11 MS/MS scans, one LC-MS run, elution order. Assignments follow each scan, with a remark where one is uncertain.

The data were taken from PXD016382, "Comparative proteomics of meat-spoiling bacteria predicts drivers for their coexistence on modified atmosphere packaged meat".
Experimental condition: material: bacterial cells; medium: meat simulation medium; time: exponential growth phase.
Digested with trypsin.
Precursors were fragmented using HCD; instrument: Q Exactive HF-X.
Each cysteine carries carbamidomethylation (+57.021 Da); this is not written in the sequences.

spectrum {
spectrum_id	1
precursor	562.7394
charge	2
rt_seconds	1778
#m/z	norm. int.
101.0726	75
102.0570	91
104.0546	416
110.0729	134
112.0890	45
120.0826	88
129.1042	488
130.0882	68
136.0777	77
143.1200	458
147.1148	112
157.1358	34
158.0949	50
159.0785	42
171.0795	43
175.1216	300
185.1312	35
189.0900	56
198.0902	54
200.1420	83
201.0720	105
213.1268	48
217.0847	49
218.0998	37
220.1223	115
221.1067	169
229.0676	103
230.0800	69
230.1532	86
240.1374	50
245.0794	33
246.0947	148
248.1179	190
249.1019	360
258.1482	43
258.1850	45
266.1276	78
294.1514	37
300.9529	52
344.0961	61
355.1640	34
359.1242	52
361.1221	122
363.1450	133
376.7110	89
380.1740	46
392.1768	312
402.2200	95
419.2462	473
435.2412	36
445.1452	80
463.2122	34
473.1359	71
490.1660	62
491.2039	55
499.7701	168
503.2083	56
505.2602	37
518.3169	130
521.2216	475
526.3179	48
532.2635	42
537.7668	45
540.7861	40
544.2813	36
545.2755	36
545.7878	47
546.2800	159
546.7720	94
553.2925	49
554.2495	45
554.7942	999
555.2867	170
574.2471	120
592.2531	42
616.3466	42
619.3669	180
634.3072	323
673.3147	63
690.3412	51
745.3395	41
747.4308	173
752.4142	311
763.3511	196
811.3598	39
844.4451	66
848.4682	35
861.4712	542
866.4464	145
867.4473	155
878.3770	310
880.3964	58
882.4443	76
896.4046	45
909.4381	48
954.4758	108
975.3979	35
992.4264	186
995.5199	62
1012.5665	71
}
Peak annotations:
175.1216 → y1 +R
392.1768 → y3 +GC
521.2216 → y4 +E
634.3072 → y5 +I
763.3511 → y6 +E
878.3770 → y7 +D
992.4264 → y8 +N
246.0947 → b2 +MN
361.1221 → b3 +D
490.1660 → b4 +E
158.0949 → y1-NH3
503.2083 → y4-H2O
745.3395 → y6-H2O
975.3979 → y8-NH3
229.0676 → b2-NH3
344.0961 → b3-NH3
473.1359 → b4-NH3
218.0998 → a2
359.1242 → NDE internal
102.0570 → imm E
104.0546 → imm M
112.0890 → imm R-NH3
Matches:
  MNDEIEGCR selected as M+1: 99%
Modified residues: only the fixed ones
Molecular formula: C42H70N14O18S2
Precursor neutral mass: 1123.464 Da (M+1 peak)
Order taken from the database: G7-C8

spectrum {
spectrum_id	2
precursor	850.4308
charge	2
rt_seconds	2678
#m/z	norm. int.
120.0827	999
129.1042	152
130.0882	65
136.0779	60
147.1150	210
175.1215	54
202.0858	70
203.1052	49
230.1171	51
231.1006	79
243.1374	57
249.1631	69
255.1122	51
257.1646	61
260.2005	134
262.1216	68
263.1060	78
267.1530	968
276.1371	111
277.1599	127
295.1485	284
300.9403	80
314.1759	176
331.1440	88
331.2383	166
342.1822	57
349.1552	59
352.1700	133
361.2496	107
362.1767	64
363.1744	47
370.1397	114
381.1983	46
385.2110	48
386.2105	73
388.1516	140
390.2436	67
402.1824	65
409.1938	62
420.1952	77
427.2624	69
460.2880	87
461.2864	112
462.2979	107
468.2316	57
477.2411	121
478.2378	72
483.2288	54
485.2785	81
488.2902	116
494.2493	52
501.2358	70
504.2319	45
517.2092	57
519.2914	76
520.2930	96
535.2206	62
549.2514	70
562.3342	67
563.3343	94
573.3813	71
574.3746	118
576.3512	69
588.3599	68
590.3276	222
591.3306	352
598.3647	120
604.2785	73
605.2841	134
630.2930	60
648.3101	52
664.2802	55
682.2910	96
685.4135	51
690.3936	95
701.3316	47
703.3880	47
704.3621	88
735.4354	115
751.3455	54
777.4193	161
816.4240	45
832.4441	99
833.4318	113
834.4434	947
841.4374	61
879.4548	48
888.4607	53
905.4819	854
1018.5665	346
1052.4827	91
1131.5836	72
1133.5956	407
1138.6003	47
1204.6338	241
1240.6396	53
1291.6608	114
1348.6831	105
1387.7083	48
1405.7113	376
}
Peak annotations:
147.1150 → y1 +K
260.2005 → y2 +I
361.2496 → y3 +T
462.2979 → y4 +T
690.3936 → y6 +NN
777.4193 → y7 +S
834.4434 → y8 +G
905.4819 → y9 +A
1018.5665 → y10 +L
1133.5956 → y11 +D
1204.6338 → y12 +A
1291.6608 → y13 +S
1348.6831 → y14 +G
1405.7113 → y15 +G
295.1485 → b2 +FF
352.1700 → b3 +G
409.1938 → b4 +G
682.2910 → b7 +SAD
129.1042 → y1-H2O
130.0882 → y1-NH3
888.4607 → y9-NH3
1387.7083 → y15-H2O
549.2514 → b6-H2O
664.2802 → b7-H2O
267.1530 → a2
381.1983 → a4
202.0858 → SN internal
203.1052 → TT internal
262.1216 → FGG internal
349.1552 → FGGS internal
120.0827 → imm F
Matches:
  FFGGSADLAGSNNTTIK: 99%
Modified residues: none
Molecular formula: C74H114N20O26
Precursor neutral mass: 1698.847 Da
Order taken from the database: none

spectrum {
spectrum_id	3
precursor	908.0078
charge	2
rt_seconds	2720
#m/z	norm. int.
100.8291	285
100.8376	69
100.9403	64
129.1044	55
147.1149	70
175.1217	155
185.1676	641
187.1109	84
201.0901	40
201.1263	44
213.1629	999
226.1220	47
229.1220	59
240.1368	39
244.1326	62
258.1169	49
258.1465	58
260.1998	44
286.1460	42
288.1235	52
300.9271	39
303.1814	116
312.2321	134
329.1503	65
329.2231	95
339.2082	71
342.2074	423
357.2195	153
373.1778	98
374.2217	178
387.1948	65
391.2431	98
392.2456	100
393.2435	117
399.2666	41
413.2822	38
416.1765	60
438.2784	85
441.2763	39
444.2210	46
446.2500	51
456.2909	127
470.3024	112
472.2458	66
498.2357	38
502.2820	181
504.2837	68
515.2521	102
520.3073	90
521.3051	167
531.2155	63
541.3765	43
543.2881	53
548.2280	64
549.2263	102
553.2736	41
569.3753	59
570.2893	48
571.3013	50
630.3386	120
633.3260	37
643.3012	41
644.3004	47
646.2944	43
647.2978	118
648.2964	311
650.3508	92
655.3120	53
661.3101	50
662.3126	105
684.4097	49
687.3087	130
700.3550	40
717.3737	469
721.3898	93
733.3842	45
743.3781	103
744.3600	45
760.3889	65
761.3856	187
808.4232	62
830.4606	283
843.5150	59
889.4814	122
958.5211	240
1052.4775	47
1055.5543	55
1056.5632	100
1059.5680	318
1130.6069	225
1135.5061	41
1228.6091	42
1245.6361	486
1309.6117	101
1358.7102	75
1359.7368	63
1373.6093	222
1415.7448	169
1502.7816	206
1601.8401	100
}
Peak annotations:
175.1217 → y1 +R
303.1814 → y2 +Q
374.2217 → y3 +A
502.2820 → y4 +Q
630.3386 → y5 +Q
717.3737 → y6 +S
830.4606 → y7 +L
958.5211 → y8 +Q
1059.5680 → y9 +T
1130.6069 → y10 +A
1245.6361 → y11 +D
1358.7102 → y12 +I
1415.7448 → y13 +G
1502.7816 → y14 +S
1601.8401 → y15 +V
213.1629 → b2 +VI
312.2321 → b3 +V
399.2666 → b4 +S
456.2909 → b5 +G
569.3753 → b6 +I
684.4097 → b7 +D
700.3550 → y6-NH3
1228.6091 → y11-NH3
743.3781 → y14-NH3^2
438.2784 → b5-H2O
185.1676 → a2
541.3765 → a6
187.1109 → VS internal
201.1263 → LS internal
226.1220 → VSG-H2O internal
229.1220 → ID internal
240.1368 → SGI-H2O internal
244.1326 → VSG internal
258.1465 → SGI internal
286.1460 → GID internal
288.1235 → DAT internal
357.2195 → IVSG internal
373.1778 → SGID internal
Matches:
  VIVSGIDATQLSQQAQR selected as M+1: 99%
Modified residues: none
Molecular formula: C76H132N24O27
Precursor neutral mass: 1814.001 Da (M+1 peak)
Order taken from the database: V1-I2

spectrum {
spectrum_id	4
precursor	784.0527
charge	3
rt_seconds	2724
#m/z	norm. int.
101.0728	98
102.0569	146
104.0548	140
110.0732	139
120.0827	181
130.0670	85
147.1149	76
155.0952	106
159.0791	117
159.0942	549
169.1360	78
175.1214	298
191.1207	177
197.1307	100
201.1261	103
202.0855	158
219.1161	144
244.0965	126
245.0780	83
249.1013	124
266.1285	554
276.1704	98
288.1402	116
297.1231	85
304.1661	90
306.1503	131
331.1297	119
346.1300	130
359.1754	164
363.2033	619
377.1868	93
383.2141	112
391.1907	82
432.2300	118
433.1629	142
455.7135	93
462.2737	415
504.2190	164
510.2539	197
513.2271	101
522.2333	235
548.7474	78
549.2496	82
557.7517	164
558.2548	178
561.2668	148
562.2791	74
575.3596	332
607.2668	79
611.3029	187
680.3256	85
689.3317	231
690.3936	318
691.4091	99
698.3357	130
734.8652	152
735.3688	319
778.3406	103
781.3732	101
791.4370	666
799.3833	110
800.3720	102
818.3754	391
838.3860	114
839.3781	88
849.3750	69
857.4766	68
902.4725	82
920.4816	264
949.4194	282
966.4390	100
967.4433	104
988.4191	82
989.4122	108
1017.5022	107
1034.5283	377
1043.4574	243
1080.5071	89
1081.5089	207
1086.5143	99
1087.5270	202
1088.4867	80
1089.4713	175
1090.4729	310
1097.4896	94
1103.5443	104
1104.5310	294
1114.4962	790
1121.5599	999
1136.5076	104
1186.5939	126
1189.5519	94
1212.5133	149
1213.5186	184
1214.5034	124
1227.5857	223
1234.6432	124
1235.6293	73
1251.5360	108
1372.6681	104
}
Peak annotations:
175.1214 → y1 +R
276.1704 → y2 +T
363.2033 → y3 +S
462.2737 → y4 +V
575.3596 → y5 +I
690.3936 → y6 +D
791.4370 → y7 +T
920.4816 → y8 +E
1034.5283 → y9 +N
1121.5599 → y10 +S
1234.6432 → y11 +I
266.1285 → b2 +HQ
510.2539 → b4 +PF
611.3029 → b5 +T
698.3357 → b6 +S
799.3833 → b7 +T
1043.4574 → b9 +ED
522.2333 → b9^2
1114.4962 → b10 +A
557.7517 → b10^2
1227.5857 → b11 +I
902.4725 → y8-H2O
1017.5022 → y9-NH3
1103.5443 → y10-H2O
1104.5310 → y10-NH3
249.1013 → b2-NH3
680.3256 → b6-H2O
781.3732 → b7-H2O
391.1907 → b7-H2O^2
455.7135 → b8-H2O^2
513.2271 → b9-H2O^2
548.7474 → b10-H2O^2
201.1261 → IS internal
202.0855 → SN internal
244.0965 → NE internal
245.0780 → ED internal
331.1297 → SNE internal
346.1300 → TED internal
433.1629 → STED internal
101.0728 → imm Q
102.0569 → imm E
110.0732 → imm H
120.0827 → imm F
549.2496 → b10-H2O^2+i
558.2548 → b10^2+i
Matches:
  HQPFTSTEDAISNETDIVSTR selected as M+2: 99%
Modified residues: none
Molecular formula: C98H154N28O39
Precursor neutral mass: 2349.136 Da (M+2 peak)
Order taken from the database: H1-Q2, P3-F4, E8-D9

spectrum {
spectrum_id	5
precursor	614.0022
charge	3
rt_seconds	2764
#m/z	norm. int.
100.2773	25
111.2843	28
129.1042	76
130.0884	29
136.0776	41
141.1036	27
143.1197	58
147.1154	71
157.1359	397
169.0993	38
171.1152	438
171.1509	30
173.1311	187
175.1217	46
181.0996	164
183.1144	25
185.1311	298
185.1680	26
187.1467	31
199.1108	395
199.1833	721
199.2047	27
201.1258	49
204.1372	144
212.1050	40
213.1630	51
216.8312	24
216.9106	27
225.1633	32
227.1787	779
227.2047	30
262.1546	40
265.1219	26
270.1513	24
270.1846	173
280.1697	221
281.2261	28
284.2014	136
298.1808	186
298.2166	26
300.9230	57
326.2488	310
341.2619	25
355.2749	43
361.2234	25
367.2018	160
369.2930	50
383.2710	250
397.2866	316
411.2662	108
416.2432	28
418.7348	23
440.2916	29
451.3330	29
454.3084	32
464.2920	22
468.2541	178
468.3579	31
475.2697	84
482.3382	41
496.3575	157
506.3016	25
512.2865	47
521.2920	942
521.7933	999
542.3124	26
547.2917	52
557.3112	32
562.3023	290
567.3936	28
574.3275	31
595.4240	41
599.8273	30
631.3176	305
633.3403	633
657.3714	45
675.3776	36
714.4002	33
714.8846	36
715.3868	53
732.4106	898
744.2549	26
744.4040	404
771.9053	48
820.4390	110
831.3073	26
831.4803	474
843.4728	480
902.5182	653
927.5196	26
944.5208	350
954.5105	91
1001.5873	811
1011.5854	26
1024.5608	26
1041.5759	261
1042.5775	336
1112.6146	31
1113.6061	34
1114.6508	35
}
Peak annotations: no assignments
Matches: no reliable match
Precursor neutral mass: 1838.985 Da

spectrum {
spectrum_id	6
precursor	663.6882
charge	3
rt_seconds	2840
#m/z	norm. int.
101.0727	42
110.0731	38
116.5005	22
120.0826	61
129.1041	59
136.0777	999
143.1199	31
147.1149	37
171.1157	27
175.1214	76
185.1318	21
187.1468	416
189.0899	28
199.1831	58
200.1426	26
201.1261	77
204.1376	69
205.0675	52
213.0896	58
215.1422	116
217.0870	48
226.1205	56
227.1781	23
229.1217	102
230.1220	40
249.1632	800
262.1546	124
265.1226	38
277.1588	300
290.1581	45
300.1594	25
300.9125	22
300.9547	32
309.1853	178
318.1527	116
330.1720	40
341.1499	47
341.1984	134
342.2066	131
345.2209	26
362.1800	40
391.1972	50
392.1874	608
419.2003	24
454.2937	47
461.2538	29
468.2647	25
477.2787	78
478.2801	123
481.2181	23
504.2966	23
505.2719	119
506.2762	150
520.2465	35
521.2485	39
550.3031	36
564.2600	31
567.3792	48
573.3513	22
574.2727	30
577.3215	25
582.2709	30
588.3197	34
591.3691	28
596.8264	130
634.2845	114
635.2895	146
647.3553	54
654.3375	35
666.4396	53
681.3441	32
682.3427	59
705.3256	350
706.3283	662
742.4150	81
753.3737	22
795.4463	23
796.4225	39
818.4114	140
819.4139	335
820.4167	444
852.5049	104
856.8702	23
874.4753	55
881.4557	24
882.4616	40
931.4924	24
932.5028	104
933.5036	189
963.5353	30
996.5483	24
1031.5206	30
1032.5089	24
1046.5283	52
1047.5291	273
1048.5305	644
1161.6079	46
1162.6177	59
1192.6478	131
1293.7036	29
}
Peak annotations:
147.1149 → y1 +K
204.1376 → y2 +G
341.1984 → y3 +H
666.4396 → y6 +VLI
852.5049 → y8 +GE
1192.6478 → y11 +PDQ
596.8264 → y11^2
1293.7036 → y12 +T
647.3553 → y12^2
215.1422 → b2 +TI
362.1800 → b3 +M[+15.9949]
419.2003 → b4 +G
129.1041 → y1-H2O
963.5353 → y9-NH3
588.3197 → y11-NH3^2
187.1468 → a2
318.1527 → IM[+15.9949]G internal
341.1499 → PDQ internal
342.2066 → EVL internal
481.2181 → M[+15.9949]GLY internal
101.0727 → imm Q
110.0731 → imm H
136.0777 → imm Y
Matches:
  TIM[+15.9949]GLYTPDQGEVLIHGK selected as M+1: 95%
Modified residues: oxidation on M3
Molecular formula: C88H142N22O28S
Precursor neutral mass: 1988.043 Da (M+1 peak)
Order taken from the database: T1-I2, L5-Y6, P8-Q10, G11-E12, V13-I15

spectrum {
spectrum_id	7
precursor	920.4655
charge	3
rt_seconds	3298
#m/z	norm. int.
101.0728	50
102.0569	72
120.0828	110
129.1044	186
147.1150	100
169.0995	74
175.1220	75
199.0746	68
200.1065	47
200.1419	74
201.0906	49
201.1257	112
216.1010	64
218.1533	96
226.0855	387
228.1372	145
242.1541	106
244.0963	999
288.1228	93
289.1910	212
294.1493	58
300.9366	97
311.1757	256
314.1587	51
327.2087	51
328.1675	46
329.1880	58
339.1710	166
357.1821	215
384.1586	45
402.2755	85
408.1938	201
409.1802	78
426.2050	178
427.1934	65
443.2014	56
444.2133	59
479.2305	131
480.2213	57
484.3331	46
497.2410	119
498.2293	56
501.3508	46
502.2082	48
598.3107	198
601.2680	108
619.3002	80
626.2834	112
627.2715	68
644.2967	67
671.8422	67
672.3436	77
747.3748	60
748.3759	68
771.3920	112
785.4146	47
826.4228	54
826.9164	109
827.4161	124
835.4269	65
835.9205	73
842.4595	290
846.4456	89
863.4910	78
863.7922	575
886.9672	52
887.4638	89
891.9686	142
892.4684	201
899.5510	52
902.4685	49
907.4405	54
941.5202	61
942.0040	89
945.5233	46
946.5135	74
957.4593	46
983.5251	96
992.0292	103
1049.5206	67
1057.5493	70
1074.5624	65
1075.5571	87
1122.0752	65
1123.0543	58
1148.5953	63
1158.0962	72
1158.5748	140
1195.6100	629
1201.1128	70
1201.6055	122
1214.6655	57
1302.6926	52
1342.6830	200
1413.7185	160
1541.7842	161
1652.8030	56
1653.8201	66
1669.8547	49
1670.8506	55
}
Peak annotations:
147.1150 → y1 +K
218.1533 → y2 +A
289.1910 → y3 +A
402.2755 → y4 +I
501.3508 → y5 +V
983.5251 → y9
1195.6100 → y11 +PD
598.3107 → y11^2
1342.6830 → y12 +F
671.8422 → y12^2
1413.7185 → y13 +A
1541.7842 → y15 +GA
771.3920 → y15^2
1669.8547 → y16 +Q
835.4269 → y16^2
891.9686 → y17^2 +I
992.0292 → y19^2 +TV
1057.5493 → y20^2 +M
1122.0752 → y21^2 +E
1201.1128 → y23^2 +SA
244.0963 → b2 +EN
357.1821 → b3 +I
444.2133 → b4 +S
644.2967 → b6 +AE
129.1044 → y1-H2O
200.1419 → y2-H2O
201.1257 → y2-NH3
1652.8030 → y16-NH3
826.4228 → y16-H2O^2
826.9164 → y16-NH3^2
1148.5953 → y22-H2O^2
226.0855 → b2-H2O
339.1710 → b3-H2O
426.2050 → b4-H2O
427.1934 → b4-NH3
497.2410 → b5-H2O
498.2293 → b5-NH3
626.2834 → b6-H2O
627.2715 → b6-NH3
957.4593 → b9-H2O
102.0569 → a1
216.1010 → a2
329.1880 → a3
200.1065 → GAA internal
201.0906 → AE internal
228.1372 → NI internal
242.1541 → IQ internal
288.1228 → SAE internal
328.1675 → QGAA internal
101.0728 → imm Q
120.0828 → imm F
672.3436 → y12^2+i
827.4161 → y16-NH3^2+i
892.4684 → y17^2+i
1201.6055 → y23^2+i
1653.8201 → y16-NH3+i
1670.8506 → y16+i
Matches:
  ENISAEMTVIQGAAFPDSHEEVIAAK selected as M+2: 99%
Modified residues: none
Molecular formula: C119H189N31O42S
Precursor neutral mass: 2758.375 Da (M+2 peak)
Order taken from the database: E1-N2, T8-V9, G12-A13, P16-D17, S18-E21

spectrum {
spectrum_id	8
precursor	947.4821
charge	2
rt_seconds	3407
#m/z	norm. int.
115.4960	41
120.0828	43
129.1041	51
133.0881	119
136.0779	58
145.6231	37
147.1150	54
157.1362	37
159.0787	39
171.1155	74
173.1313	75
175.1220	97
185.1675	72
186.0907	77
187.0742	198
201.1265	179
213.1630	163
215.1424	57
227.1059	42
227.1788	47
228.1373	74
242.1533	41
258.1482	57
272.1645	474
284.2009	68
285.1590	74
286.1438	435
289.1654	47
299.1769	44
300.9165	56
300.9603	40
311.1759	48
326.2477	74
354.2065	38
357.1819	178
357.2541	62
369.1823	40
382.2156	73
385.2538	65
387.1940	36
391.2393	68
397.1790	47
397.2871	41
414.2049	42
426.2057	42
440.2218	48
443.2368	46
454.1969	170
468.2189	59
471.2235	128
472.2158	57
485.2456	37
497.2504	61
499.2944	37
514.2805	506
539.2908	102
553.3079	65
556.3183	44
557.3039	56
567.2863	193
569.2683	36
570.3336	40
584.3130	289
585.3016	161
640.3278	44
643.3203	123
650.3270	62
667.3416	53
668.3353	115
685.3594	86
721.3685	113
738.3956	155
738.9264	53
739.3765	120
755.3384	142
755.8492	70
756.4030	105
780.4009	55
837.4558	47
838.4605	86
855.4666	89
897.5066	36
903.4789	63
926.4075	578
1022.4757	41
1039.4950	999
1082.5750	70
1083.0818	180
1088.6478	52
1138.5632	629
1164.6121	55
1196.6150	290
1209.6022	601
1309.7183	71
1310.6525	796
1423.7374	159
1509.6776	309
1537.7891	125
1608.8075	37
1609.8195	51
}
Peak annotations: no assignments
Matches: unidentified
Precursor neutral mass: 1892.950 Da

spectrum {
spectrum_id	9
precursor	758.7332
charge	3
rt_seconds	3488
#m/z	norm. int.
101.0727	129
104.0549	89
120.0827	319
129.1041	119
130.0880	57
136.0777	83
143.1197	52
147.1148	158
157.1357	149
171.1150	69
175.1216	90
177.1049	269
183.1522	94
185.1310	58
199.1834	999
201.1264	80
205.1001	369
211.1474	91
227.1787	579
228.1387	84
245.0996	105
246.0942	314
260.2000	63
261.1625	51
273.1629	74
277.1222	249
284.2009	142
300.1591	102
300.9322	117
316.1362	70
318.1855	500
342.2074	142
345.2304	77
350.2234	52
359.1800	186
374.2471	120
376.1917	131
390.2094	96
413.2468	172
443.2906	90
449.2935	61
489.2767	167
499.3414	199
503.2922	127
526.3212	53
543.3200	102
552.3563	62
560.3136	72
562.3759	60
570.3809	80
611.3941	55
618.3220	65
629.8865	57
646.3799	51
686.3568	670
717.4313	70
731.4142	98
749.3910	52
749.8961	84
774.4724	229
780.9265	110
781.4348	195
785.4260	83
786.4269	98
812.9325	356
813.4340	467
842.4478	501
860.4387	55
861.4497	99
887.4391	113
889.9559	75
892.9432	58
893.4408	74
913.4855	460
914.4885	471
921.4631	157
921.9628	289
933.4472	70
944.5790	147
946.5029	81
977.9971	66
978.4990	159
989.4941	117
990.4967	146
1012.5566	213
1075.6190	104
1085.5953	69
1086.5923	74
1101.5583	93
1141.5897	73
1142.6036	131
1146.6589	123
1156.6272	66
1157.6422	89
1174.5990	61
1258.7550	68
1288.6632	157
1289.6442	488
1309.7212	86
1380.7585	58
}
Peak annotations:
147.1148 → y1 +K
499.3414 → y4 +PVR
570.3809 → y5 +A
774.4724 → y7 +GF
944.5790 → y9 +GI
1075.6190 → y10 +M
1146.6589 → y11 +A
1309.7212 → y12 +Y
1380.7585 → y13 +A
812.9325 → y15^2 +PM[+15.9949]
892.9432 → y16^2 +C
921.4631 → y17^2 +G
977.9971 → y18^2 +I
205.1001 → b2 +GF
318.1855 → b3 +I
129.1041 → y1-H2O
130.0880 → y1-NH3
780.9265 → y15-CH4SO^2
177.1049 → a2
228.1387 → GIG internal
284.2009 → IIG internal
316.1362 → PM[+15.9949]A internal
359.1800 → MGIG internal
374.2471 → FII internal
104.0549 → imm M
120.0827 → imm F
136.0777 → imm Y
781.4348 → y15-CH4SO^2+i
813.4340 → y15^2+i
893.4408 → y16^2+i
921.9628 → y17^2+i
978.4990 → y18^2+i
Matches:
  GFIIGCPM[+15.9949]AYAMGIGFAPVRK selected as M+2: 95%
Modified residues: oxidation on M8
Molecular formula: C104H162N26O25S3
Precursor neutral mass: 2273.178 Da (M+2 peak)
Order taken from the database: G1-F2, P7-M8, G13-I14, G15-F16, P18-R20

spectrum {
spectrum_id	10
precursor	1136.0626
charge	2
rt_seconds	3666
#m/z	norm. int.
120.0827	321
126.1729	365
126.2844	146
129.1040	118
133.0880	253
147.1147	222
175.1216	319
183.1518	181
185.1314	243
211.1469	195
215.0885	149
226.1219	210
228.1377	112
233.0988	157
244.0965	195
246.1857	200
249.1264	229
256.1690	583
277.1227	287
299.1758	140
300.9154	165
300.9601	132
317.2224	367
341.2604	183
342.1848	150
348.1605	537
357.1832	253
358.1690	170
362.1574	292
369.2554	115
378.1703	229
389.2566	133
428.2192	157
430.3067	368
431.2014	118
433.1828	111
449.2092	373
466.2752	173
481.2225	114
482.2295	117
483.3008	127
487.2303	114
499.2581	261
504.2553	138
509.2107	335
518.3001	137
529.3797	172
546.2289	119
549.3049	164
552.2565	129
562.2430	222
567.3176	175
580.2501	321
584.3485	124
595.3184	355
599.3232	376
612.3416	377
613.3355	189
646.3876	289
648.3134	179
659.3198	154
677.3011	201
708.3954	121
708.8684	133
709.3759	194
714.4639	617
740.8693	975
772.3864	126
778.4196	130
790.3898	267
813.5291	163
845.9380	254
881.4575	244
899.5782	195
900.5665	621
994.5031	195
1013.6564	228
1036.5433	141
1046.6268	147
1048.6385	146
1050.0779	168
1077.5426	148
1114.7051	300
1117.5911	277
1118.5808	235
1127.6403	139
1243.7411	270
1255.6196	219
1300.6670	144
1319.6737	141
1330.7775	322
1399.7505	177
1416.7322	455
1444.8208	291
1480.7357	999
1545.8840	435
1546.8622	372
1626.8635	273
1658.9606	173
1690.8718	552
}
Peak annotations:
175.1216 → y1 +R
389.2566 → y3 +TL
518.3001 → y4 +E
778.4196 → y6 +M[+15.9949]I
994.5031 → y8 +TD
1255.6196 → y10 +NF
1480.7357 → y12 +PQ
740.8693 → y12^2
1690.8718 → y14 +PL
845.9380 → y14^2
881.4575 → y15^2 +A
233.0988 → b2 +MT
509.2107 → b4 +FE
580.2501 → b5 +A
677.3011 → b6 +P
790.3898 → b7 +L
1319.6737 → y11-CH4SO
1416.7322 → y12-CH4SO
708.8684 → y12-CH4SO^2
1626.8635 → y14-CH4SO
215.0885 → b2-H2O
362.1574 → b3-H2O
562.2430 → b5-H2O
772.3864 → b7-H2O
552.2565 → a5
348.1605 → FEA internal
378.1703 → TFE internal
449.2092 → TFEA internal
120.0827 → imm F
709.3759 → y12-CH4SO^2+i
Matches:
  MTFEAPLPQNFTDM[+15.9949]IETLR selected as M+1: 99%
Modified residues: oxidation on M14
Molecular formula: C100H156N24O32S2
Precursor neutral mass: 2270.111 Da (M+1 peak)
Order taken from the database: M1-T2, F3-E4, P8-Q9, N10-F11, T12-D13, M14-I15, T17-L18

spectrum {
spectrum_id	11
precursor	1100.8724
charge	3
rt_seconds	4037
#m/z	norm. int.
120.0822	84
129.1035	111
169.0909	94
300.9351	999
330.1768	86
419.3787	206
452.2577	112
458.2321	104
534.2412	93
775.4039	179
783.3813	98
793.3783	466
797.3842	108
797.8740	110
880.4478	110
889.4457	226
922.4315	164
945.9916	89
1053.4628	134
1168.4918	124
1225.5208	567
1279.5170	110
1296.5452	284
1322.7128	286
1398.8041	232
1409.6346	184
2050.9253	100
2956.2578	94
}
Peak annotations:
452.2577 → y4
793.3783 → y7 +PDE
922.4315 → y8 +E
1053.4628 → y9 +M
1168.4918 → y10 +D
1225.5208 → y11 +G
1296.5452 → y12 +A
458.2321 → b4
775.4039 → b7 +AFV
1409.6346 → b14
797.3842 → b16^2 +AL
889.4457 → b18^2 +LA
945.9916 → b19^2 +I
129.1035 → y1-H2O
1279.5170 → y12-NH3
880.4478 → b18-H2O^2
120.0822 → imm F
Matches:
  DDKVAFVGNDSSSSALLAILAGDMEPDEGTFK selected as M+1: 70%
  DDKVAFVGN[+0.9840]DSSSSALLAILAGDMEPDEGTFK: 15%
Precursor neutral mass: 3299.595 Da (M+1 peak)